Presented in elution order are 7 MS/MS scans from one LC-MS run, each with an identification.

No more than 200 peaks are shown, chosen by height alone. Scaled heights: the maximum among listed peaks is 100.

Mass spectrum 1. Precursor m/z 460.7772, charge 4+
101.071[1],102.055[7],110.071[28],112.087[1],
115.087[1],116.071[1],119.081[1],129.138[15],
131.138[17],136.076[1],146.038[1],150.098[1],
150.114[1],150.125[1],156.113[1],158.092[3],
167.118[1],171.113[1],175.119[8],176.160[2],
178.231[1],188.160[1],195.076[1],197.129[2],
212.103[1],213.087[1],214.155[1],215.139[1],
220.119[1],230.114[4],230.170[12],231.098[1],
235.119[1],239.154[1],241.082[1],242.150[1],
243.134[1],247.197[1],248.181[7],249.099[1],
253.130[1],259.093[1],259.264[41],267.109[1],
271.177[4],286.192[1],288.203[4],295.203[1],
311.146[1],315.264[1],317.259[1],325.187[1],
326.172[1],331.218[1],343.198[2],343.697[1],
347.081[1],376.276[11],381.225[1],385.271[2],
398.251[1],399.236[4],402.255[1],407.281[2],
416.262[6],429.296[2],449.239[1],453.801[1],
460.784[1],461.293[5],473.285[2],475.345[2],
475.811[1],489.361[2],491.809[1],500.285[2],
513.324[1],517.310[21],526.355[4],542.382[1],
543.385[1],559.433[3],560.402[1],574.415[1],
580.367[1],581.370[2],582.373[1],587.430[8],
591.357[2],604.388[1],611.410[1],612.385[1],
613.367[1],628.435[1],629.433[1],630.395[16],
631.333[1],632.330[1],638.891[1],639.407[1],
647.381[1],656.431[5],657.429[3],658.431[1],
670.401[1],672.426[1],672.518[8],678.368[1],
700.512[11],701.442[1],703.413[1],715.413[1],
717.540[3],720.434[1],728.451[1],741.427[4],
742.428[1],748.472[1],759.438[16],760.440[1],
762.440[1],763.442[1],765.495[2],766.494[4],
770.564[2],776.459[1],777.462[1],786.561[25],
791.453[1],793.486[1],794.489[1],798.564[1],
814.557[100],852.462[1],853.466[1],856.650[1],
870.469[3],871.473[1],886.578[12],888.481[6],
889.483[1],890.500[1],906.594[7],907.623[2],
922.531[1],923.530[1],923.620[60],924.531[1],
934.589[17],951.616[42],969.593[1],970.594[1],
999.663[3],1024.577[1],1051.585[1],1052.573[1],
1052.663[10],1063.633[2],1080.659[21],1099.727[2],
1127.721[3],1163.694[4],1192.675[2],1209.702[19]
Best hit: [+229.1629]-K[+229.1629]LNHEELTQLR as its M+1 isotope
Confidence: confident
Next best: none close
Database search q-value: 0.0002; Source protein: Putative phosphatase YhcW (yhcW, P54607); Organism: Bacillus subtilis; Observed mass: 1839.080 Da (M+1 peak)
Peak identities: imm Q at 101.071, imm E at 102.055, imm H at 110.071, imm R-NH3 at 112.087, tag reporter at 129.138, tag reporter at 131.138, y(1)-NH3+ at 158.092, y(1)+ at 175.119, int. LT-H2O at 197.129, int. TQ-H2O at 212.103, int. QL-CO at 214.155, int. LT at 215.139, int. TQ at 230.114, intact tag at 230.170, int. EE-CO at 231.098, int. EE-H2O at 241.082, int. QL at 242.150, int. EL at 243.134, int. HE-H2O at 249.099, int. EE at 259.093, int. HE at 267.109, y(2)-NH3+ at 271.177, y(2)+ at 288.203, int. LTQ-H2O at 325.187, int. LTQ at 343.198, y(3)-H2O+ at 398.251, y(3)-NH3+ at 399.236, y(3)+ at 416.262, y(4)-NH3+ at 500.285, y(4)+ at 517.310, a(1)+ at 559.433, b(1)+ at 587.430, y(5)-H2O+ at 612.385, y(5)-NH3+ at 613.367, y(5)+ at 630.395, a(2)+ at 672.518, b(2)+ at 700.512, b(8)-H2O++ at 703.413, y(6)-H2O+ at 741.427, y(6)-H2O+ isotope at 742.428, y(6)+ at 759.438, y(6)+ isotope at 760.440, a(3)+ at 786.561, b(3)+ at 814.557, y(7)-H2O+ at 870.469, y(7)-H2O+ isotope at 871.473, y(7)+ at 888.481, y(7)+ isotope at 889.483, a(4)+ at 923.620, b(4)-NH3+ at 934.589, b(4)+ at 951.616, a(5)+ at 1052.663, b(5)-NH3+ at 1063.633, b(5)+ at 1080.659, b(6)-NH3+ at 1192.675, b(6)+ at 1209.702

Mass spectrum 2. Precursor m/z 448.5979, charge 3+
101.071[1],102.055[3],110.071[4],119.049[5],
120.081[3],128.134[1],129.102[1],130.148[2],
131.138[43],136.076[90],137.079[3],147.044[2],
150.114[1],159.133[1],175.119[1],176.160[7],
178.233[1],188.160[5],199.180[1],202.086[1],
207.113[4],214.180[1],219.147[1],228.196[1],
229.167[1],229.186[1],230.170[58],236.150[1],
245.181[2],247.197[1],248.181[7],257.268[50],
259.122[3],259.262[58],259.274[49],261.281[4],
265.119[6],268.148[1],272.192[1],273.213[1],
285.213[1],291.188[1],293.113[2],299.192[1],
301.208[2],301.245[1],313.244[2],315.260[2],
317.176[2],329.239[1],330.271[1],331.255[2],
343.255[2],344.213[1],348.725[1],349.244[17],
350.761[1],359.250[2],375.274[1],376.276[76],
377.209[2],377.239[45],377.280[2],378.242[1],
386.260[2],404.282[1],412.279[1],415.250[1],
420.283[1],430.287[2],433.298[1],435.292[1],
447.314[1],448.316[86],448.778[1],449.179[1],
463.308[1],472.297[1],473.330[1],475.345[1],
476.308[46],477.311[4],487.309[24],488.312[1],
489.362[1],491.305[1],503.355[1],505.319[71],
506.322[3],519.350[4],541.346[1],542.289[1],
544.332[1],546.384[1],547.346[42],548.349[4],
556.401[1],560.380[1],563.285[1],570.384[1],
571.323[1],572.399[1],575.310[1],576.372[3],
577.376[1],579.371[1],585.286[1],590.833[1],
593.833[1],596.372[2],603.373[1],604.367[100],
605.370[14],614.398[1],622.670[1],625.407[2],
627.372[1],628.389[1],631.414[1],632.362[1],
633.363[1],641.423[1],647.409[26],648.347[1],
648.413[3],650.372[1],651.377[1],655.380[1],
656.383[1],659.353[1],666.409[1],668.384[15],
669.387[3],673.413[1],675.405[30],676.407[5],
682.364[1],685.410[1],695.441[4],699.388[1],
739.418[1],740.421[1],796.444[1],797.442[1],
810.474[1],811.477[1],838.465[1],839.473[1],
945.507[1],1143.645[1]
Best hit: [+229.1629]-FVAGAYEK[+229.1629] as its M+1 isotope
Confidence: confident
Next best: none close
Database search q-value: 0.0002; Source protein: Bis(5'-nucleosyl)-tetraphosphatase PrpE [asymmetrical] (prpE, O31614); Organism: Bacillus subtilis; Observed mass: 1342.772 Da (M+1 peak)
Peak identities: imm E at 102.055, imm F at 120.081, tag reporter at 128.134, tag reporter at 130.148, tag reporter at 131.138, imm Y at 136.076, imm Y isotope at 137.079, intact tag at 230.170, int. YE-CO at 265.119, int. YE at 293.113, a(1)+ at 349.244, y(1)-NH3+ at 359.250, y(1)+ at 376.276, b(1)+ at 377.239, y(1)+ isotope at 377.280, b(1)+ isotope at 378.242, b(2)+ at 476.308, b(2)+ isotope at 477.311, y(2)-H2O+ at 487.309, y(2)-H2O+ isotope at 488.312, y(2)+ at 505.319, y(2)+ isotope at 506.322, a(3)+ at 519.350, b(3)+ at 547.346, b(3)+ isotope at 548.349, a(4)+ at 576.372, a(4)+ isotope at 577.376, b(4)+ at 604.367, b(4)+ isotope at 605.370, a(5)+ at 647.409, a(5)+ isotope at 648.413, y(3)-H2O+ at 650.372, y(3)-H2O+ isotope at 651.377, y(3)+ at 668.384, y(3)+ isotope at 669.387, b(5)+ at 675.405, b(5)+ isotope at 676.407, y(4)+ at 739.418, y(4)+ isotope at 740.421, y(5)+ at 796.444, y(5)+ isotope at 797.442, a(6)+ at 810.474, a(6)+ isotope at 811.477, b(6)+ at 838.465, b(6)+ isotope at 839.473

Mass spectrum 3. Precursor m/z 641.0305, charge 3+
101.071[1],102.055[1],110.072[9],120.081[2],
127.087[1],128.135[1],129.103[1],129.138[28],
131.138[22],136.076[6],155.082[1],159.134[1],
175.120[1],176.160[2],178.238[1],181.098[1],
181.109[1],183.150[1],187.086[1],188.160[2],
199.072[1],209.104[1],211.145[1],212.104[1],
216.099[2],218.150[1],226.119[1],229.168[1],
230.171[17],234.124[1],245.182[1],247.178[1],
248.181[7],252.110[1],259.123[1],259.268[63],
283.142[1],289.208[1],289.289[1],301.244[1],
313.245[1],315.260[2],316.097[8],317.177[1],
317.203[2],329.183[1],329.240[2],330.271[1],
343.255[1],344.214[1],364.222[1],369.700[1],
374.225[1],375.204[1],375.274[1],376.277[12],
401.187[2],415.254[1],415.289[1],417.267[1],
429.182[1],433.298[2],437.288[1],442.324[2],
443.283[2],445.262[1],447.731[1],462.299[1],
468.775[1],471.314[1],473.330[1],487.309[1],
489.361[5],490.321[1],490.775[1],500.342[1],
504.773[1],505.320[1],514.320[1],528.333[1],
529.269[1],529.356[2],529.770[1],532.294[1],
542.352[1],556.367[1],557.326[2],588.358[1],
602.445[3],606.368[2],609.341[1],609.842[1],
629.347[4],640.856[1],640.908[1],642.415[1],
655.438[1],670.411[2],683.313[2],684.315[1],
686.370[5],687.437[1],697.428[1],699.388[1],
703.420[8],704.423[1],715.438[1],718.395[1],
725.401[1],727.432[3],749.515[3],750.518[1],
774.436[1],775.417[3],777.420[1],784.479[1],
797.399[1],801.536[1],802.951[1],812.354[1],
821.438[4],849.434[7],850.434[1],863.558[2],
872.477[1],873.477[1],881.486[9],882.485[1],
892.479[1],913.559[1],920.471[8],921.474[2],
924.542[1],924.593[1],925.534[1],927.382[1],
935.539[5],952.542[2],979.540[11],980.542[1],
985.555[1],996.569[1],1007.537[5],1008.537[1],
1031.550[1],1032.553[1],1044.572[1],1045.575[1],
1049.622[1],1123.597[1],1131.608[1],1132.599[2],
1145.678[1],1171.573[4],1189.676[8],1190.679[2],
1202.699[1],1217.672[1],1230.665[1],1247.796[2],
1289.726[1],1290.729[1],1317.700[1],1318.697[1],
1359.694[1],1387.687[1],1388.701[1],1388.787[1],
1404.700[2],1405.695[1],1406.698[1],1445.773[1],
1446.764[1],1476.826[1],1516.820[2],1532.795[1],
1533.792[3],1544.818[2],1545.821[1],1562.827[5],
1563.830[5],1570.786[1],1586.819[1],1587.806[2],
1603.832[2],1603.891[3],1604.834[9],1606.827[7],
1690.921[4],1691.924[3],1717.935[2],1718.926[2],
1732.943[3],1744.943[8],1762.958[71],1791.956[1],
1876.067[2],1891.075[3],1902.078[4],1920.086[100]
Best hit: [+229.1629]-NVADGYAHNFLIK[+229.1629] as its M+1 isotope
Confidence: fairly confident
Next best: none close
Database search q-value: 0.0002; Source protein: Large ribosomal subunit protein bL9 (rplI, P37437); Organism: Bacillus subtilis; Observed mass: 1920.070 Da (M+1 peak)
Peak identities: imm H at 110.072, imm F at 120.081, tag reporter at 128.135, tag reporter at 129.138, tag reporter at 131.138, imm Y at 136.076, intact tag at 230.171, y(2)++ at 245.182, b(1)+ at 344.214, y(1)+ at 376.277, a(2)+ at 415.289, b(2)+ at 443.283, y(2)+ at 489.361, b(3)+ at 514.320, b(8)++ at 529.269, b(8)++ isotope at 529.770, y(3)+ at 602.445, b(4)+ at 629.347, b(5)+ at 686.370, y(4)+ at 749.515, y(4)+ isotope at 750.518, a(6)+ at 821.438, b(6)+ at 849.434, b(6)+ isotope at 850.434, y(5)+ at 863.558, a(7)+ at 892.479, b(7)+ at 920.471, b(7)+ isotope at 921.474, b(9)+ at 1171.573, a(12)+ at 1516.820, b(12)+ at 1544.818, b(12)+ isotope at 1545.821, precursor+ at 1920.086

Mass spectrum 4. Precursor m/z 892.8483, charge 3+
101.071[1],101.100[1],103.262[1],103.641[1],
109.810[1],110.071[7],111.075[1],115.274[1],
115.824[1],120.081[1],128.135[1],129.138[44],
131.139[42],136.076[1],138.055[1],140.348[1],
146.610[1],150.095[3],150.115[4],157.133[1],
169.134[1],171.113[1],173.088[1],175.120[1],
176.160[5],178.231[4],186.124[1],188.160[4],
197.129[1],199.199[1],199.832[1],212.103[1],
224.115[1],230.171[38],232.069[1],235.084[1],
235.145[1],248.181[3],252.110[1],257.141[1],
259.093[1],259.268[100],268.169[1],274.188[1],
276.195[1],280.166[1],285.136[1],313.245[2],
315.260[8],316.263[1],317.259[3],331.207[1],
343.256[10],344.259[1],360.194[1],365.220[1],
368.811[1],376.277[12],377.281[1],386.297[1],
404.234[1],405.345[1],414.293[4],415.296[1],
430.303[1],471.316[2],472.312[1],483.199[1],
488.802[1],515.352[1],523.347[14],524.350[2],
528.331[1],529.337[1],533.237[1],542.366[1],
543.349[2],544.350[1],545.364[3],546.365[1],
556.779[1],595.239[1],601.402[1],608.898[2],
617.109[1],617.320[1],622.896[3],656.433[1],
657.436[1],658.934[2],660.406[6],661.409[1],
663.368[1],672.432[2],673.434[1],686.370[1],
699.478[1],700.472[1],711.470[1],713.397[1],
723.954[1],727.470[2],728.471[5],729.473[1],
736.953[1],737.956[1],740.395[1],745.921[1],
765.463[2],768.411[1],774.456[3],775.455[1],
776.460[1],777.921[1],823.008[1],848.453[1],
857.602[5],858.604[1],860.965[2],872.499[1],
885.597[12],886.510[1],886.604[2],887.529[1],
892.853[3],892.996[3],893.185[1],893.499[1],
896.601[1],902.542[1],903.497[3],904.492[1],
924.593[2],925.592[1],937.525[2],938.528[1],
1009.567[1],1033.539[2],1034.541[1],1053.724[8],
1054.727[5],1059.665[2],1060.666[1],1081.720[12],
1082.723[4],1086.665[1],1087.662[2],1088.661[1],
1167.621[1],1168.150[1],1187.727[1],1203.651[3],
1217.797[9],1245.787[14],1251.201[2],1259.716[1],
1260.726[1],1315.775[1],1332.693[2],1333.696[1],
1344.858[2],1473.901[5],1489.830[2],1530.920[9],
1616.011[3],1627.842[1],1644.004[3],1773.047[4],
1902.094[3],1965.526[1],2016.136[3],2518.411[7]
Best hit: [+229.1629]-LAGGK[+229.1629]PVYVEGLEENHFK[+229.1629] as its M+2 isotope
Confidence: confident
Next best: none close
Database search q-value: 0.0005; Source protein: Aspartate aminotransferase (aspB, P53001); Organism: Bacillus subtilis; Observed mass: 2675.523 Da (M+2 peak)
Peak identities: imm H at 110.071, imm H isotope at 111.075, imm F at 120.081, tag reporter at 128.135, tag reporter at 129.138, tag reporter at 131.139, imm Y at 136.076, intact tag at 230.171, a(1)+ at 315.260, a(1)+ isotope at 316.263, b(1)+ at 343.256, b(1)+ isotope at 344.259, int. PVY at 360.194, y(1)+ at 376.277, y(1)+ isotope at 377.281, a(2)+ at 386.297, b(2)+ at 414.293, b(2)+ isotope at 415.296, b(3)+ at 471.316, int. GGK[+229.1629] at 472.312, y(2)+ at 523.347, y(2)+ isotope at 524.350, b(4)+ at 528.331, b(4)+ isotope at 529.337, int. AGGK[+229.1629] at 543.349, int. AGGK[+229.1629] isotope at 544.350, b(8)++ at 622.896, y(3)+ at 660.406, y(3)+ isotope at 661.409, b(9)++ at 672.432, b(10)++ at 736.953, b(11)++ at 765.463, y(4)+ at 774.456, y(4)+ isotope at 775.455, y(4)+ 2nd isotope at 776.460, a(5)+ at 857.602, a(5)+ isotope at 858.604, b(5)+ at 885.597, b(5)+ isotope at 886.604, y(5)+ at 903.497, a(7)+ at 1053.724, a(7)+ isotope at 1054.727, b(7)+ at 1081.720, b(7)+ isotope at 1082.723

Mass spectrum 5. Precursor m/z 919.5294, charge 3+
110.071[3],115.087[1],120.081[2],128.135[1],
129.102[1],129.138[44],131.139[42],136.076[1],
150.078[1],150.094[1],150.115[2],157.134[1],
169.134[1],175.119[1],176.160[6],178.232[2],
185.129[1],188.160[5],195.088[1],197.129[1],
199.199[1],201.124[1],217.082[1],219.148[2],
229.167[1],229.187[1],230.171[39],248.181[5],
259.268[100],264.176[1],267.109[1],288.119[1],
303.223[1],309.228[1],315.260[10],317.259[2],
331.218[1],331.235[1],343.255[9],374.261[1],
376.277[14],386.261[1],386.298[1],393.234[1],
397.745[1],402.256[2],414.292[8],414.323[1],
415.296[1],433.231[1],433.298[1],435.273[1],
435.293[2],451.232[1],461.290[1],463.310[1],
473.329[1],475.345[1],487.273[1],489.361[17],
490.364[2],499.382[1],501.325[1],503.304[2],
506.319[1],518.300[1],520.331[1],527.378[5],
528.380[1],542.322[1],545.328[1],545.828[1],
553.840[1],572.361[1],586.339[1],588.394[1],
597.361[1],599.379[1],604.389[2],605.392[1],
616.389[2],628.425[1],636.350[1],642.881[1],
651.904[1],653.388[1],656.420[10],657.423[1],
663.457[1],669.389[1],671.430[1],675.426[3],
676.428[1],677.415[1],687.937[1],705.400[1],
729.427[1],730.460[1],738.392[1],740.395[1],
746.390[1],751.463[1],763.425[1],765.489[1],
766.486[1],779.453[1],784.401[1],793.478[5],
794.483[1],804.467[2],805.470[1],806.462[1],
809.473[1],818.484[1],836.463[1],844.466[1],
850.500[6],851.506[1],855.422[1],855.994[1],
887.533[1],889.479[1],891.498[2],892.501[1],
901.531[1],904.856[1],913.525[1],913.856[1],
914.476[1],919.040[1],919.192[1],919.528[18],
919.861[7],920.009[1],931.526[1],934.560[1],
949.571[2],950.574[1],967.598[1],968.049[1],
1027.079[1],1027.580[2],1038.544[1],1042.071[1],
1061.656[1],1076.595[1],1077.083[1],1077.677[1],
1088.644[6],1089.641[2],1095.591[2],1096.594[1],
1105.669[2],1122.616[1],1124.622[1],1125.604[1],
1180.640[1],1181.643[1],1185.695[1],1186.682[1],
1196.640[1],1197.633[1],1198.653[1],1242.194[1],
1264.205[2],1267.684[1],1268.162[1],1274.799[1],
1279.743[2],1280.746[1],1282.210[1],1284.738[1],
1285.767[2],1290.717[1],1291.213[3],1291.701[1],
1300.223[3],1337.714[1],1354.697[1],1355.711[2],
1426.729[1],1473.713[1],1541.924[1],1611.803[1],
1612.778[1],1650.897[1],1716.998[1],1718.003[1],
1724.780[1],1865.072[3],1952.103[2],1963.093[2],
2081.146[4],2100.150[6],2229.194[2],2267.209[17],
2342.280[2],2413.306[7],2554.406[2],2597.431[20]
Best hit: [+229.1629]-IALEHGVRPVVGTTGFSEADLK[+229.1629] as its M+2 isotope
Confidence: confident
Next best: none close
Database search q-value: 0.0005; Source protein: 4-hydroxy-tetrahydrodipicolinate reductase (dapB, P42976); Organism: Bacillus subtilis; Observed mass: 2755.566 Da (M+2 peak)
Peak identities: imm H at 110.071, imm F at 120.081, tag reporter at 128.135, tag reporter at 129.138, tag reporter at 131.139, intact tag at 230.171, int. SEA at 288.119, a(1)+ at 315.260, b(1)+ at 343.255, y(1)+ at 376.277, a(2)+ at 386.298, b(2)+ at 414.292, b(2)+ isotope at 415.296, int. ALEH at 451.232, y(2)+ at 489.361, y(2)+ isotope at 490.364, a(3)+ at 499.382, b(3)+ at 527.378, b(3)+ isotope at 528.380, y(3)+ at 604.389, y(3)+ isotope at 605.392, a(4)+ at 628.425, b(10)-NH3++ at 642.881, b(4)+ at 656.420, b(4)+ isotope at 657.423, y(4)+ at 675.426, y(4)+ isotope at 676.428, a(5)+ at 765.489, a(5)+ isotope at 766.486, b(5)+ at 793.478, b(5)+ isotope at 794.483, y(5)+ at 804.467, y(5)+ isotope at 805.470, b(6)+ at 850.500, b(6)+ isotope at 851.506, y(6)+ at 891.498, y(6)+ isotope at 892.501, b(7)+ at 949.571, b(7)+ isotope at 950.574, a(8)+ at 1077.677, b(8)-NH3+ at 1088.644, b(8)-NH3+ isotope at 1089.641, y(8)+ at 1095.591, y(8)+ isotope at 1096.594, b(8)+ at 1105.669, b(9)-NH3+ at 1185.695, y(9)+ at 1196.640, y(9)+ isotope at 1197.633, y(11)+ at 1354.697, y(11)+ isotope at 1355.711, b(15)+ at 1716.998, b(15)+ isotope at 1718.003, y(18)-H2O+ at 2081.146

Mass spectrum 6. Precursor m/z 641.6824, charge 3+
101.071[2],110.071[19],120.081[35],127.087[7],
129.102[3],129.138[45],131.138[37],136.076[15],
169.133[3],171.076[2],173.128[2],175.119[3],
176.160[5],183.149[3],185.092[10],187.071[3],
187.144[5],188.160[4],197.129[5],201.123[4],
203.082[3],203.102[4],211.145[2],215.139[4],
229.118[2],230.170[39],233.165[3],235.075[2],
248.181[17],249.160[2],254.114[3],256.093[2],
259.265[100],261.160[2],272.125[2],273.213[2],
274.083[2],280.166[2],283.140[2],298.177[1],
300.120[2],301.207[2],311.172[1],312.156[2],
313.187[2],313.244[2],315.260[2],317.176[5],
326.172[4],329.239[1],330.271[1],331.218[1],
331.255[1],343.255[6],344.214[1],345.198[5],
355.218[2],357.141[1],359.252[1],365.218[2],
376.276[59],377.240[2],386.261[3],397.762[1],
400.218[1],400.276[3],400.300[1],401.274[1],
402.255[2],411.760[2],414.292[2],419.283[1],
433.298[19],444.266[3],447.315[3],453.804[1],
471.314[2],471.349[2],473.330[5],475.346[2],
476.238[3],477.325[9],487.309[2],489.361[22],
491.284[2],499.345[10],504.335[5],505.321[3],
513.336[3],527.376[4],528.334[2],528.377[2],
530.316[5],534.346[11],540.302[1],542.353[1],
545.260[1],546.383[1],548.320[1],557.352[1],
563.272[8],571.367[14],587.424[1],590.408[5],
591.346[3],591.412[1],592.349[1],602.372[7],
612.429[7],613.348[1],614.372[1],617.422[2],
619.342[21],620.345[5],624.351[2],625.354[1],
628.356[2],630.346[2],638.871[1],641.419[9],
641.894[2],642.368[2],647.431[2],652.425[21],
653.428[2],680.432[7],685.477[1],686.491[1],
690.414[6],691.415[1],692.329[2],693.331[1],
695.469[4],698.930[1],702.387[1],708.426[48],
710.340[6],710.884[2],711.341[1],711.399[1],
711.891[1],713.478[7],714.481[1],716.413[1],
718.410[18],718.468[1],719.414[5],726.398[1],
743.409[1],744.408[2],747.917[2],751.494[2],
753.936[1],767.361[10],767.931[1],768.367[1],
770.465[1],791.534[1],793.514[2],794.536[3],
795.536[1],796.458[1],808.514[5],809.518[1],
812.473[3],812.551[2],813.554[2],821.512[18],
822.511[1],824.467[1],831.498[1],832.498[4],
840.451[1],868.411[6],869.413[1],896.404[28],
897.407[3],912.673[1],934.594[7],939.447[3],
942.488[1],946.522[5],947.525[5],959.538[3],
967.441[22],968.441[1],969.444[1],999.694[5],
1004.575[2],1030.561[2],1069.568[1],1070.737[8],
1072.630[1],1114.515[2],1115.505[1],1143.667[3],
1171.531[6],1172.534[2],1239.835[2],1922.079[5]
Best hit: [+229.1629]-DMSFGEAFGVYIK[+229.1629] as its M+1 isotope
Confidence: fairly confident
Next best: none close
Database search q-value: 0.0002; Source protein: Thiol peroxidase (tpx, P80864); Organism: Bacillus subtilis; Observed mass: 1922.025 Da (M+1 peak)
Peak identities: imm F at 120.081, tag reporter at 129.138, tag reporter at 131.138, imm Y at 136.076, intact tag at 230.170, b(1)+ at 345.198, y(1)-NH3+ at 359.252, y(1)+ at 376.276, y(2)-H2O+ at 471.349, b(2)+ at 476.238, y(2)+ at 489.361, b(3)-H2O+ at 545.260, b(3)+ at 563.272, y(3)+ at 652.425, y(3)+ isotope at 653.428, b(4)-H2O+ at 692.329, b(4)-H2O+ isotope at 693.331, b(4)+ at 710.340, b(4)+ isotope at 711.341, y(4)+ at 751.494, b(5)+ at 767.361, b(5)+ isotope at 768.367, y(5)+ at 808.514, y(5)+ isotope at 809.518, a(6)+ at 868.411, a(6)+ isotope at 869.413, b(6)+ at 896.404, b(6)+ isotope at 897.407, a(7)+ at 939.447, b(7)+ at 967.441, b(7)+ isotope at 968.441, b(7)+ 2nd isotope at 969.444, b(8)+ at 1114.515, b(9)+ at 1171.531, b(9)+ isotope at 1172.534

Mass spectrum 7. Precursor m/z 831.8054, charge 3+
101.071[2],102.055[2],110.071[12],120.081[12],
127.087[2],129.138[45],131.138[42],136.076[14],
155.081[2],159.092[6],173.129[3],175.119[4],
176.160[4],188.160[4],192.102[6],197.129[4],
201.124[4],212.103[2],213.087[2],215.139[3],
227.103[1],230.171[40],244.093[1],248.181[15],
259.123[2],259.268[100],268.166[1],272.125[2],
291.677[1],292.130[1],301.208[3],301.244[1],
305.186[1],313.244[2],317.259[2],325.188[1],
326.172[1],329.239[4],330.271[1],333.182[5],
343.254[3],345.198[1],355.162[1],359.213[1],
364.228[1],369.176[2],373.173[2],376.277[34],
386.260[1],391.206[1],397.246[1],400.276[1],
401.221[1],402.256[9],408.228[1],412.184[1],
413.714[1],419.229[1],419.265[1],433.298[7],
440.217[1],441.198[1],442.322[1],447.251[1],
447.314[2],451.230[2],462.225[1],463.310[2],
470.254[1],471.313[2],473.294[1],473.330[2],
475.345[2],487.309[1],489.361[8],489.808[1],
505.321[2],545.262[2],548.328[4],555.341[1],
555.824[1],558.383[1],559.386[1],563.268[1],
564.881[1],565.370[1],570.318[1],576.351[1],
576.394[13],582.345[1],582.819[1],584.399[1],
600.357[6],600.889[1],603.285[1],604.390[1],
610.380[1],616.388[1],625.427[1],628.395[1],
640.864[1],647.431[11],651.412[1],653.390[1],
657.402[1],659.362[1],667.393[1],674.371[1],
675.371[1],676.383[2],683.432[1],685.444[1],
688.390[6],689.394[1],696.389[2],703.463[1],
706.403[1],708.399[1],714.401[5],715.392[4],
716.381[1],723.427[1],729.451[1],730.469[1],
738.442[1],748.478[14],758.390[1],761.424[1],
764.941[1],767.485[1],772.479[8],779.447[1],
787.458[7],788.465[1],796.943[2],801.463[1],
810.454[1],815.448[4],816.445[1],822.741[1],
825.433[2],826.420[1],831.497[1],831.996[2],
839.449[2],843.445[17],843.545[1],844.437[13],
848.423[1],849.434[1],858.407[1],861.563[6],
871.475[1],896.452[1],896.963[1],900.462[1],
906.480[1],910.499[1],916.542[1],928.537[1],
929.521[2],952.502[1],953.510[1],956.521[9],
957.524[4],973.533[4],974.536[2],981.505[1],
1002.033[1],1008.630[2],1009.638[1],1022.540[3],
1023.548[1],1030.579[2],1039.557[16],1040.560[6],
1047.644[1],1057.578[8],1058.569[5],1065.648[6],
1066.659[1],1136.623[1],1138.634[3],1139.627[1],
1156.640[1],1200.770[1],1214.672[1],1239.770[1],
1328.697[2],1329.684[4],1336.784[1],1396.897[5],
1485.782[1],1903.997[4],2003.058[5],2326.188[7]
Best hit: [+229.1629]-ATPTNELTVGDVGFLTASIK[+229.1629] as its M+1 isotope
Confidence: confident
Next best: none close
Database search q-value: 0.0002; Source protein: Elongation factor 4 (lepA, P37949); Organism: Bacillus subtilis; Observed mass: 2492.394 Da (M+1 peak)
Peak identities: imm E at 102.055, imm F at 120.081, tag reporter at 129.138, tag reporter at 131.138, intact tag at 230.171, int. VGD at 272.125, b(1)+ at 301.208, int. TVGD at 373.173, y(1)+ at 376.277, b(2)+ at 402.256, int. GFLT at 419.229, a(3)+ at 471.313, y(2)+ at 489.361, y(3)-H2O+ at 558.383, y(3)-H2O+ isotope at 559.386, y(3)+ at 576.394, b(4)-H2O+ at 582.345, b(4)+ at 600.357, y(4)+ at 647.431, b(5)-H2O+ at 696.389, b(5)+ at 714.401, y(5)-H2O+ at 730.469, y(5)+ at 748.478, a(6)+ at 815.448, a(6)+ isotope at 816.445, b(6)-H2O+ at 825.433, b(6)-NH3+ at 826.420, b(6)+ at 843.445, y(6)-H2O+ at 843.545, y(6)+ at 861.563, a(7)+ at 928.537, b(7)+ at 956.521, b(7)+ isotope at 957.524, y(7)+ at 1008.630, y(7)+ isotope at 1009.638, b(8)-H2O+ at 1039.557, b(8)-H2O+ isotope at 1040.560, y(8)-H2O+ at 1047.644, b(8)+ at 1057.578, y(8)+ at 1065.648, y(8)+ isotope at 1066.659, b(9)-H2O+ at 1138.634, b(9)-H2O+ isotope at 1139.627, b(9)+ at 1156.640, b(11)+ at 1328.697

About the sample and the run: The biological material was derived from Bacillus subtilis PY79. Conditions of this sample: strain: PY79; material: mature spores; extract: high pH reversed-phase peptide fraction; fraction: 5. Proteolysis: trypsin. Mass spectrometer: Orbitrap Fusion.